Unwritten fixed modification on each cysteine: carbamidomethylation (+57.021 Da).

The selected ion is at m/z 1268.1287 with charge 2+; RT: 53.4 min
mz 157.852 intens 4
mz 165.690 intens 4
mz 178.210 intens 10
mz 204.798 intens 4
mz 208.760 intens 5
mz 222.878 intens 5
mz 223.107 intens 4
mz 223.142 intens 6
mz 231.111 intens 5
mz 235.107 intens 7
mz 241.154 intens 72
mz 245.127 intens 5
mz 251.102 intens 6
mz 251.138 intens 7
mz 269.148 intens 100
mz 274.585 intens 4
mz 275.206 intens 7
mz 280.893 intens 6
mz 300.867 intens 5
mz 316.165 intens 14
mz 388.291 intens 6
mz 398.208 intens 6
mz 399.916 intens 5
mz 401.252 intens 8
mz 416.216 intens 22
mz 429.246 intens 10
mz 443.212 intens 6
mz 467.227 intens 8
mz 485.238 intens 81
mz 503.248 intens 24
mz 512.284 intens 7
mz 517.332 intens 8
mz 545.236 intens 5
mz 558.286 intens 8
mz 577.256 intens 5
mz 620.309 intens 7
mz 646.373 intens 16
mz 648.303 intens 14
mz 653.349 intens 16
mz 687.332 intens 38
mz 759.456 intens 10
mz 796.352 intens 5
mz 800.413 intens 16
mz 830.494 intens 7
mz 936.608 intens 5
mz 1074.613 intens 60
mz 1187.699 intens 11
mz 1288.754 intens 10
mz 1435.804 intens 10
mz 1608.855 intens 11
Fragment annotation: {"y2": 275.206, "y3": 388.291, "y4": 517.332, "y5": 646.373, "y6": 759.456, "y7": 830.494, "y9": 1074.613, "y10": 1187.699, "y11": 1288.754, "y12": 1435.804, "b2": 269.148, "b3": 416.216, "b4": 503.248, "b2-H2O": 251.138, "b3-H2O": 398.208, "b4-H2O": 485.238, "b5-H2O": 648.303, "a2": 241.154, "SY-CO internal": 223.107, "FS internal": 235.107, "PF internal": 245.127, "SY internal": 251.102, "PFA internal": 316.165, "LPFA internal": 429.246, "AIEE internal": 443.212, "FSYF internal": 545.236, "PFAIE internal": 558.286, "PFAIEE internal": 687.332}
Sequence: (+26)-ELFSYFDGDFTLPFAIEEIKK (0.90)
Calculated monoisotopic mass: 2534.2621 Da
Precursor error: -7.6 ppm
Organism: Flavobacterium johnsoniae
Neutral mass: 2534.243 Da

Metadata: The sample was taken from Flavobacterium johnsoniae UW101. Experimental condition: strain: UW101; material: soluble fraction; extract: SDS-PAGE gel bands, trypsin digest. Proteolytic enzyme: trypsin. The instrument in this experiment was Orbitrap Fusion Lumos.